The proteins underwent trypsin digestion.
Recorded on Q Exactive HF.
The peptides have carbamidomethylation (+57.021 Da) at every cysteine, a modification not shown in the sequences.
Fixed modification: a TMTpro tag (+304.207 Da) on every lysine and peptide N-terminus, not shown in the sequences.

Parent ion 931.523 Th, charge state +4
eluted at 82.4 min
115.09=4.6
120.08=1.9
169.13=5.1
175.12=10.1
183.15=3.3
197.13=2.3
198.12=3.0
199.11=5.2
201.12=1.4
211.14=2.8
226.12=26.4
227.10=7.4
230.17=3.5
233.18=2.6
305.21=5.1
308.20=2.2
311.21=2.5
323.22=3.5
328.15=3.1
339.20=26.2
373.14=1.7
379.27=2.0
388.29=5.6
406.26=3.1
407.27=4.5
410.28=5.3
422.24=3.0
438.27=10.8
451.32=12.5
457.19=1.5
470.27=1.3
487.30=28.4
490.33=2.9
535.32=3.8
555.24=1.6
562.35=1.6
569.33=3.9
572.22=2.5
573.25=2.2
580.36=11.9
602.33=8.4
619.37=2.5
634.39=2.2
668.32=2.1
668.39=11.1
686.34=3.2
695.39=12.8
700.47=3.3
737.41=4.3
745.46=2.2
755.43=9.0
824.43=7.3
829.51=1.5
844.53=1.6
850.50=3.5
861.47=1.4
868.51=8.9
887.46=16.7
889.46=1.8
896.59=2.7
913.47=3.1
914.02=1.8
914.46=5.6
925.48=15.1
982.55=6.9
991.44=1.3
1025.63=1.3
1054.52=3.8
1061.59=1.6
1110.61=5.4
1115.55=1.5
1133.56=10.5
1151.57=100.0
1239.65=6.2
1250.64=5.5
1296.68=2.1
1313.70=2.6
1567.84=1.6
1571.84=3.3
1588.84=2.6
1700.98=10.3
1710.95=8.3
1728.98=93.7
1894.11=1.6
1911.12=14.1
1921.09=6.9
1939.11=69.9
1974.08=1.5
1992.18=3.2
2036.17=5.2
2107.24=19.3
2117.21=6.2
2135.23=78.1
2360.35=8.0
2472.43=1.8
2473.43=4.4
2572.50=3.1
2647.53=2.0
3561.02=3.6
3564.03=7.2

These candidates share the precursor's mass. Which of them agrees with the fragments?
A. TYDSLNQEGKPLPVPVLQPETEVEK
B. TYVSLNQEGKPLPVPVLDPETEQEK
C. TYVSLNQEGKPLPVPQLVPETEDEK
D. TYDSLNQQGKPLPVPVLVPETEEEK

Final answer: C, TYVSLNQEGKPLPVPQLVPETEDEK. Looking at matched b and y ions, we get 4 for A, 16 for B, 25 for C and 4 for D.

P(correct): 0.99
Annotation:
451.32  y1
580.36  y2
695.39  y3
824.43  y4
925.48  y5
1054.52  y6
1151.57  y7
1250.64  y8
1588.84  y11
406.26  b1
569.33  b2
668.39  b3
755.43  b4
868.51  b5
982.55  b6
1110.61  b7
1239.65  b8
1296.68  b9
1728.98  b10
1939.11  b12
2036.17  b13
2135.23  b14
2360.35  b16
2473.43  b17
2572.50  b18
562.35  y2-18
1133.56  y7-18
737.41  b4-18
850.50  b5-18
1710.95  b10-18
1921.09  b12-18
2117.21  b14-18
1700.98  a10
1911.12  a12
2107.24  a14
169.13  internal PV-28
183.15  internal PL-28
197.13  internal PV
198.12  internal PQ-28
199.11  internal PE-28
201.12  internal SL
211.14  internal PL
226.12  internal PQ
227.10  internal PE
308.20  internal PLP
328.15  internal PET
339.20  internal PQL
407.27  internal PLPV
422.24  internal PVPQ
438.27  internal VPQL
457.19  internal PETE
490.33  internal GK
535.32  internal PVPQL
572.22  internal PETED
619.37  internal EGK
634.39  internal PVPQLV
700.47  internal GKPL
305.21  cleaved tag